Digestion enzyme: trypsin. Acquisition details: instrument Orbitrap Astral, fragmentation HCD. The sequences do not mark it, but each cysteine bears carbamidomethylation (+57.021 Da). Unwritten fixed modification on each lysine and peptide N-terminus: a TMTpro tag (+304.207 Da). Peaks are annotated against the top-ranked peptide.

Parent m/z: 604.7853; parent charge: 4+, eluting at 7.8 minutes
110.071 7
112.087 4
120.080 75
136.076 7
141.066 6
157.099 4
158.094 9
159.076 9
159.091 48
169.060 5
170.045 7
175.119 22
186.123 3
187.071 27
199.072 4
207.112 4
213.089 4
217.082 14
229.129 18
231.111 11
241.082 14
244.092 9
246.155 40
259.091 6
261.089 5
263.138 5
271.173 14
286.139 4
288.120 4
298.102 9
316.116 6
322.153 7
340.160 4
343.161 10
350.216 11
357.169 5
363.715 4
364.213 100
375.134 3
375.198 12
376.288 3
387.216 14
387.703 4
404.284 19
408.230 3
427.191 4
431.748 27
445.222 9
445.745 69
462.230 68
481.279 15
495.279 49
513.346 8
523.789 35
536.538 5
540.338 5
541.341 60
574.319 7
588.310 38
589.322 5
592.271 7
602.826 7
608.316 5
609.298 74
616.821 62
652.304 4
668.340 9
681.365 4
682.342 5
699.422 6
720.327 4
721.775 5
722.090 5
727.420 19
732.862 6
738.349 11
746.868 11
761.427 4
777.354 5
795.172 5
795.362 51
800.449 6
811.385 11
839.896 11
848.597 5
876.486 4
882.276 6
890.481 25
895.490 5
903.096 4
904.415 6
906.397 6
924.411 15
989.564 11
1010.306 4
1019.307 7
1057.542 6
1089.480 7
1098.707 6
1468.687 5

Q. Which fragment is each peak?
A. 175.119 y1, 246.155 y2, 375.198 y3, 462.230 y4, 609.298 y5, 795.362 y7, 924.411 y8, 404.284 b1, 541.341 b2, 271.173 b2^2, 727.420 b3, 364.213 b3^2, 890.481 b4, 445.745 b4^2, 495.279 b5^2, 523.789 b6^2, 588.310 b7^2, 616.821 b8^2, 682.342 b9^2, 746.868 b10^2, 811.385 b11^2, 839.896 b12^2, 904.415 b13^2, 158.094 y1-NH3, 229.129 y2-NH3, 592.271 y5-NH3, 720.327 y6-H2O, 777.354 y7-H2O, 906.397 y8-H2O, 376.288 a1, 513.346 a2, 699.422 a3, 159.076 int GE-CO, 169.060 int GE-H2O, 187.071 int GE, 199.072 int SE-H2O, 217.082 int SE, 241.082 int EE-H2O, 244.092 int GEG, 259.091 int EE, 261.089 int ME, 263.138 int YV, 286.139 int VGE, 288.120 int SEA, 298.102 int EEG-H2O, 316.116 int EEG, 343.161 int VGEG, 375.134 int GEGM, 110.071 imm H, 112.087 imm R-NH3, 120.080 imm F, 136.076 imm Y, 159.091 imm W

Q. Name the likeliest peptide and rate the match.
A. {"VHWYVGEGMEEGEFSEAR": 0.99}

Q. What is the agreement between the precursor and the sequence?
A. Theoretical m/z 604.7854; mass error -0.2 ppm.

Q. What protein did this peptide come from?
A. Tubulin alpha-1A chain (TUBA1A, Q71U36), residues 405 to 422; number of other genes with the same peptide: 6.

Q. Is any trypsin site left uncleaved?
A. No, none.